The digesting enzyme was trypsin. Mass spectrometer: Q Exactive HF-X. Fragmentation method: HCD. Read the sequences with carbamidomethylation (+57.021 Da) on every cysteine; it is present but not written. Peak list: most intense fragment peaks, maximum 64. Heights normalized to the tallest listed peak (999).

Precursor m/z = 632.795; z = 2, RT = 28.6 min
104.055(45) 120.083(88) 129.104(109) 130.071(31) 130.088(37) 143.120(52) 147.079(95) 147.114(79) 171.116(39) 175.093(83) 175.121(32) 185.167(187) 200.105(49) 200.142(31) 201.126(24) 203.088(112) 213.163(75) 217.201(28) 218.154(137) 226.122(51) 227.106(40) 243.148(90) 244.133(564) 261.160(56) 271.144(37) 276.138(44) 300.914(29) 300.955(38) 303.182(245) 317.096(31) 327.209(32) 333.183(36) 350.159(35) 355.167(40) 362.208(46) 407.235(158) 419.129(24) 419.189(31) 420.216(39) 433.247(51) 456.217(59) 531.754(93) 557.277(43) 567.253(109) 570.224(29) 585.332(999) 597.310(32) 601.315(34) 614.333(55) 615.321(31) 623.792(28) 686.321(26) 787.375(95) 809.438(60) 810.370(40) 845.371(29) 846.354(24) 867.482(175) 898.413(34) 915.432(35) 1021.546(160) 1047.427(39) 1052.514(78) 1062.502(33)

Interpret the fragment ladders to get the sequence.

Precursor m/z 632.795, charge 2+, neutral mass 1263.575 Da.

In the y series, reading runs from the C-terminus and begins at water plus a proton (19.018):
y1 147.114: +128.096 = K
y2 218.154: +71.040 = A
y3 333.183: +115.029 = tentatively D
y4 420.216: +87.033 = S
y5 557.277: +137.061 = H
y6 686.321: +129.044 = E
y7 787.375: +101.054 = T
y8 915.432: +128.057 = Q
y9 1062.502: +147.070 = F
Remainder from the last y ion to MH+: 202.08 = perhaps A + M, or T + T (order unknown)

b series, reading in from the N-terminus, initial value a proton (1.007):
b2 203.088: +202.081 = perhaps A + M, or T + T (order unknown)
b3 350.159: +147.071 = F
b 845.371: +495.212 = an open gap
b 1047.427: +202.056 = perhaps D + S (order unknown)
MH+ minus water minus the last b ion: 199.15 = perhaps A + K (order unknown)

Sequence with mass gaps: [202.081]FQTEHS[115.029]AK.

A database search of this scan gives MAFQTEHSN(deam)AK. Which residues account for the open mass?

202.081 = MA (calculated 202.078)
115.029 = N(deam) (calculated 115.027)
Whole peptide: calculated 1263.555 Da, measured 1263.575.

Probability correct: 99%
Ions assigned: y2 218.154; b2 203.088; y1-H2O 129.104; y7 787.375; y9++ 531.754; F immonium 120.083; a2 175.093; y1 147.114; M immonium 104.055; y5 557.277; b9 1047.427; y4 420.216; y1-NH3 130.088; y3 333.183; b3 350.159; y8 915.432; y8-NH3 898.413; y9 1062.502; y2-H2O 200.142; b7 845.371; parent-H2O++ 623.792; y6 686.321; y2-NH3 201.126